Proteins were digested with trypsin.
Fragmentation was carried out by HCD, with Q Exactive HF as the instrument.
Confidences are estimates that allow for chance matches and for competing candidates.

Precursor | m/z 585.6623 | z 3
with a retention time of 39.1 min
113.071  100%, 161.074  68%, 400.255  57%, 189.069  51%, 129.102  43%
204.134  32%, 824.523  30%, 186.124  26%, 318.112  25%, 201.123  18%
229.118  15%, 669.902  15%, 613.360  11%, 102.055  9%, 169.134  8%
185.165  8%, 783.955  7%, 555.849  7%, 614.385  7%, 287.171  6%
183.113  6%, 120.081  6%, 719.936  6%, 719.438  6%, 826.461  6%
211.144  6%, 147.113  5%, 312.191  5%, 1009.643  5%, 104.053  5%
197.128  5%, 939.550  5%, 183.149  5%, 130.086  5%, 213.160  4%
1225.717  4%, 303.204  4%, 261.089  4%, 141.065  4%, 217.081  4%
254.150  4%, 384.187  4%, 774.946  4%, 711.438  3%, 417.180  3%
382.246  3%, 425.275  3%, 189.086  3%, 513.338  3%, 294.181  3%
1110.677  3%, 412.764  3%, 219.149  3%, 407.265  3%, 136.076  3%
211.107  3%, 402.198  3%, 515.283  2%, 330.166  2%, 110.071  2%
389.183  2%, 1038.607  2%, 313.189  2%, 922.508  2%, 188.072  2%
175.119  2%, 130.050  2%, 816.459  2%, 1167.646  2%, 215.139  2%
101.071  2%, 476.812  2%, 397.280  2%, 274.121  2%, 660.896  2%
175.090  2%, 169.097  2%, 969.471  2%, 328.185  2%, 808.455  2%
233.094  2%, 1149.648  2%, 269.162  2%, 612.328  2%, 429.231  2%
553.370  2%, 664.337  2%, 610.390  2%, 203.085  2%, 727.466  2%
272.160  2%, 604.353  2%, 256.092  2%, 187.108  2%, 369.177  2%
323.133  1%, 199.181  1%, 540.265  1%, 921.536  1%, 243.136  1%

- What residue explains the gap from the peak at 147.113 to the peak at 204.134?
  That is a gap of 57.021, so it matches glycine (G) (residue mass 57.021).

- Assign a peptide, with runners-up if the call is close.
  GMEVIDTGKPITIPVGK [0.99]

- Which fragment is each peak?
    102.055 imm(E)
  104.053 imm(M)
  129.102 y1-H2O
  130.086 y1-NH3
  147.113 y1
  161.074 a2
  169.134 int. PV-CO
  183.149 int. PI-CO
  185.165 int. VI-CO
  186.124 y2-H2O
  187.108 y2-NH3
  189.069 b2
  189.086 int. DT-CO
  197.128 int. PV
  201.123 int. EV-CO
  204.134 y2
  211.107 int. EV-H2O
  211.144 int. PI
  213.160 int. VI
  215.139 int. IT
  217.081 int. DT
  229.118 int. EV
  233.094 int. ME-CO
  254.150 int. PVG
  261.089 int. ME
  269.162 int. TGK-H2O
  287.171 int. TGK
  294.181 int. PIT-H2O
  303.204 y3
  312.191 int. PIT
  318.112 b3
  328.185 int. VID
  330.166 int. IDT
  382.246 y4-H2O
  389.183 a4
  400.255 y4
  402.198 int. DTGK
  412.764 y8++
  417.180 b4
  425.275 int. PITI
  429.231 int. VIDT
  476.812 y9++
  513.338 y5
  555.849 y11++
  604.353 y12-H2O++
  613.360 y12++
  614.385 y6
  660.896 y13-H2O++
  669.902 y13++
  719.438 y14++
  719.936 y14++ iso1
  727.466 y7
  774.946 y15-H2O++
  783.955 y15++
  824.523 y8
  1009.643 y10
  1110.677 y11
  1225.717 y12

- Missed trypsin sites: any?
  Missed sites: 0.

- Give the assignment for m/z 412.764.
  The ion y8++ accounts for m/z 412.764: the last 8 residues (PITIPVGK), charge 2+.